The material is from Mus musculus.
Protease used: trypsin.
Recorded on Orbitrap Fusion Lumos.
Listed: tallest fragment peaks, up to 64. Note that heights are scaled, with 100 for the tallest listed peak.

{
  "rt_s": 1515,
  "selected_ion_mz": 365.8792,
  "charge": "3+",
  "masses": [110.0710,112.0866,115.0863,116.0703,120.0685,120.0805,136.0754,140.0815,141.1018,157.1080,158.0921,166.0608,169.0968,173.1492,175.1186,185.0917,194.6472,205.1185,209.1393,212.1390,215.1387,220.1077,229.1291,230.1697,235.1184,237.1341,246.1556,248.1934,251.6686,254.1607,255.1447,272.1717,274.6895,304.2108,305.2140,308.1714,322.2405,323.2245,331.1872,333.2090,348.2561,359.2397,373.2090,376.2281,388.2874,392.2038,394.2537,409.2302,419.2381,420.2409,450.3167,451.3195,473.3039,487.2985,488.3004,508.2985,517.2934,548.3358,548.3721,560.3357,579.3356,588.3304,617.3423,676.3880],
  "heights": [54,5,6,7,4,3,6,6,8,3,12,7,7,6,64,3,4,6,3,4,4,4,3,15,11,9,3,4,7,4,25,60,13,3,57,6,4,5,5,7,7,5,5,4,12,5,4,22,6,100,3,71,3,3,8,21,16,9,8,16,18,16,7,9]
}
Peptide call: (tmtpro)-DPAVHPR (very high)
Molecular formula: C42[13C]7H79N13[15N]2O13
Precursor mass error: +0.0 ppm
Intensity explained: 66%
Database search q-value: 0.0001
Protein's organism: Mus musculus
Precursor neutral mass: 1094.616 Da
Interpreted peaks: y1 at 175.1186, y2 at 272.1717, y3 at 409.2302, y3++ at 205.1185, y4 at 508.2985, y5 at 579.3356, y6 at 676.3880, b1 at 420.2409, b2 at 517.2934, b3 at 588.3304, y1-H2O at 157.1080, y1-NH3 at 158.0921, y2-H2O at 254.1607, y2-NH3 at 255.1447, y3-NH3 at 392.2038, a3 at 560.3357, int PA-CO at 141.1018, int PA at 169.0968, int VH-CO at 209.1393, int HP at 235.1184, int VH at 237.1341, int AVH at 308.1714, immonium H at 110.0710, immonium R-NH3 at 112.0866, whole tag at 305.2140